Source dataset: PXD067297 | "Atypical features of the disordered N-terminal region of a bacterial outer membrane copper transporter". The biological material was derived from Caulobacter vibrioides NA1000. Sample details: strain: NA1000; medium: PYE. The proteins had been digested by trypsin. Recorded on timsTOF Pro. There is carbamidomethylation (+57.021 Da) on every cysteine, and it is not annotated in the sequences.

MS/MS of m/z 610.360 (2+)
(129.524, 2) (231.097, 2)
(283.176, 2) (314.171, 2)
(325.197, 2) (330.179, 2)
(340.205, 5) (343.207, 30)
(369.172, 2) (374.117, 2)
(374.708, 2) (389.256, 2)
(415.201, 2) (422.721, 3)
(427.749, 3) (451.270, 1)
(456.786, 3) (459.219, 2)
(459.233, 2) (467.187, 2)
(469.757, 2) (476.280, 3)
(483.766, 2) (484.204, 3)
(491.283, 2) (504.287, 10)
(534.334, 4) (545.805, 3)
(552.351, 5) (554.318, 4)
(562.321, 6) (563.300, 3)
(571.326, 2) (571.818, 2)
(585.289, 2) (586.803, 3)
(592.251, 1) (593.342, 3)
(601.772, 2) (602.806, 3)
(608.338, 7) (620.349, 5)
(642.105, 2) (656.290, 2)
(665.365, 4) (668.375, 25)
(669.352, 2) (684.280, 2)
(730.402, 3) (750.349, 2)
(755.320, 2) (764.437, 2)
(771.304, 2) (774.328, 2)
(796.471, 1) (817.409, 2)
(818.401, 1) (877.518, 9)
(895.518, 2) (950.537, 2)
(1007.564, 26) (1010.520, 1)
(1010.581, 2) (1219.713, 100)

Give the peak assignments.
343.207,y(3)
571.326,y(5)
668.375,y(6)
796.471,y(7)
950.537,y(9)
1007.564,y(10)
504.287,y(10)++
552.351,b(6)
877.518,b(9)
325.197,y(3)-H2O
534.334,b(6)-H2O
1219.713,precursor
283.176,int. PGK
608.338,int. PGKPLD

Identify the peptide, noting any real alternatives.
1. LVGPGKPLDPAR [99%]

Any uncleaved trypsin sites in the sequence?
It has none.

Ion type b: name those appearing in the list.
b6 and b9.

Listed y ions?
y3, y5, y6, y7, y9 and y10.